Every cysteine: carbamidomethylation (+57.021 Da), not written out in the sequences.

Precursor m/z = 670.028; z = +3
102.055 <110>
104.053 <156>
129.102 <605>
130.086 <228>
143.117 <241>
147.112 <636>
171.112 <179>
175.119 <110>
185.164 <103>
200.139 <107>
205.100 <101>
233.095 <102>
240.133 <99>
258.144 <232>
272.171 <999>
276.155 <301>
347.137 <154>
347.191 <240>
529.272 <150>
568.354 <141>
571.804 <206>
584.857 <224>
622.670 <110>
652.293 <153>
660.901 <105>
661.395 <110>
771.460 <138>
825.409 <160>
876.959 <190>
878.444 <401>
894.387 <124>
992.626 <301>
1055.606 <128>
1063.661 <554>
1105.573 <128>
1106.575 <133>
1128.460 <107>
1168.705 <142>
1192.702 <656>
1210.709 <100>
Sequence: AAIGVKELSGEKGYSTLER
Confidence in the match: 60%
Runners-up: anything else, 40%
Annotation:
102.055 <110> imm(E)
104.053 <156> none
129.102 <605> none
130.086 <228> none
143.117 <241> none
147.112 <636> none
171.112 <179> none
175.119 <110> y1
185.164 <103> none
200.139 <107> none
205.100 <101> none
233.095 <102> none
240.133 <99> none
258.144 <232> none
272.171 <999> none
276.155 <301> none
347.137 <154> none
347.191 <240> none
529.272 <150> none
568.354 <141> none
571.804 <206> none
584.857 <224> none
622.670 <110> y17+++
652.293 <153> none
660.901 <105> none
661.395 <110> none
771.460 <138> none
825.409 <160> y7
876.959 <190> y16++
878.444 <401> none
894.387 <124> none
992.626 <301> none
1055.606 <128> none
1063.661 <554> none
1105.573 <128> none
1106.575 <133> none
1128.460 <107> none
1168.705 <142> none
1192.702 <656> none
1210.709 <100> none
Probably co-isolated: AVLQRPLTLAEK, charge 2, m/z 669.91; its peaks: 147.112: y1; 171.112: b2; 276.155: y2; 347.191: y3; 568.354: b5; 771.460: y7; 992.626: b9; 1063.661: b10; 1168.705: y10; 1192.702: b11

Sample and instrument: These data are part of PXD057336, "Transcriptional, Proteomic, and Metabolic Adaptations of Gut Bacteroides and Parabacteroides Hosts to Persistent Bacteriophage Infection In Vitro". Digestion protease: trypsin. The instrument was Orbitrap Exploris 480, and the fragmentation method was HCD.